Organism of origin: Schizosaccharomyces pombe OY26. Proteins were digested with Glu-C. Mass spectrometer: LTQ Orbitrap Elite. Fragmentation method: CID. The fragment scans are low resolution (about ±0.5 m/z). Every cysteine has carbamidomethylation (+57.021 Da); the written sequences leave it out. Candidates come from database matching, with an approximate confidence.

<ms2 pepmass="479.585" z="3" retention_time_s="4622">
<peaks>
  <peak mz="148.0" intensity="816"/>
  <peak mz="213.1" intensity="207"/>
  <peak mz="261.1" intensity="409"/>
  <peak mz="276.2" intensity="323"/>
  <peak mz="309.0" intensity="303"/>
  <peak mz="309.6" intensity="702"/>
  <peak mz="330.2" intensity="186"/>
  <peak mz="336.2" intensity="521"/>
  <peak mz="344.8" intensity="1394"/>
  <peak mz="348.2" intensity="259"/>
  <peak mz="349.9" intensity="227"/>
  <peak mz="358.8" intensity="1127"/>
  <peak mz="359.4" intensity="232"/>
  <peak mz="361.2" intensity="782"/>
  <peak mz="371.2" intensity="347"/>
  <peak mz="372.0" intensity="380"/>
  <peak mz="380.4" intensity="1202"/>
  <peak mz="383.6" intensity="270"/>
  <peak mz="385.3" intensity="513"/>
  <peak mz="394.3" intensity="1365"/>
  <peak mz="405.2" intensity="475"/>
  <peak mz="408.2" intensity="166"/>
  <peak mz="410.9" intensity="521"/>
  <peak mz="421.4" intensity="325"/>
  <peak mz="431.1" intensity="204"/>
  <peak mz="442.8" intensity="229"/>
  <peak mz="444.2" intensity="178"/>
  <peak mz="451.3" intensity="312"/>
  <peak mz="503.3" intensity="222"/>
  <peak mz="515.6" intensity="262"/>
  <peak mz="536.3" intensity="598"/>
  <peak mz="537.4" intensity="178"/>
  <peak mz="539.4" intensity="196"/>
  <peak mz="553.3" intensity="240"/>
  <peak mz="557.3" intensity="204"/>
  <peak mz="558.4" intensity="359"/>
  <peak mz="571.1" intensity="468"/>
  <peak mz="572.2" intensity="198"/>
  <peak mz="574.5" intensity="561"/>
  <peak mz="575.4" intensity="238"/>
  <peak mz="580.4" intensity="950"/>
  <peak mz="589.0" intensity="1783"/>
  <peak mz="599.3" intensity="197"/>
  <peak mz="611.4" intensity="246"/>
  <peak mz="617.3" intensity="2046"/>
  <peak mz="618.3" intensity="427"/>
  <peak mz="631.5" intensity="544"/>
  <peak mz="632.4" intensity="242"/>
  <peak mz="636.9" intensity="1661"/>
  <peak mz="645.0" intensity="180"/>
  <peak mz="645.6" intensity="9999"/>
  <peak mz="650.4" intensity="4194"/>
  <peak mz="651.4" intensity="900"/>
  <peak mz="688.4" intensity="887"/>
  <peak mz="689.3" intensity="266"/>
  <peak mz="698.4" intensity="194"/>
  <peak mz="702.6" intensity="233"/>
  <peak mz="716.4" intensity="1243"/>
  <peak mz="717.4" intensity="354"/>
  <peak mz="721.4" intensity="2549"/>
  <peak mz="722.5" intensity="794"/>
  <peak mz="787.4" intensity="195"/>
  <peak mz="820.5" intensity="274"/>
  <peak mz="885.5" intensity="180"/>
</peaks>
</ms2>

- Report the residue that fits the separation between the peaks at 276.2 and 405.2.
  Peak-to-peak difference 129.0; matches glutamate (E), residue mass 129.0.

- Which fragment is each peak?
  y11++ or b11++: 645.6
y5: 650.4
y6: 721.4
b5: 617.3
b10++: 589.0
b7++: 394.3
b6: 716.4
b6++: 358.8
y5 isotope: 651.4
a6: 688.4
y1: 148.0
y6 isotope: 722.5
y6++: 361.2
y4: 536.3
y7++: 410.9
b3: 405.2
b5 isotope: 618.3
y2: 261.1
b6 isotope: 717.4
b2: 276.2
b8++: 451.3
y7: 820.5
b7: 787.4
y4 isotope: 537.4
y3: 408.2

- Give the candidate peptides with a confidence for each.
  1. FKEPDVANKFLE | very high, 99%

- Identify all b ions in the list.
  b2, b3, b5, b6, b7, b8 and b10.

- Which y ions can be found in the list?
  y1, y2, y3, y4, y5, y6 and y7.

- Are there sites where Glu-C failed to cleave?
  It has none.

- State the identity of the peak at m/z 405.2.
  The peak at m/z 405.2 is assigned to b3, which represents the first 3 residues (FKE), charge 1+.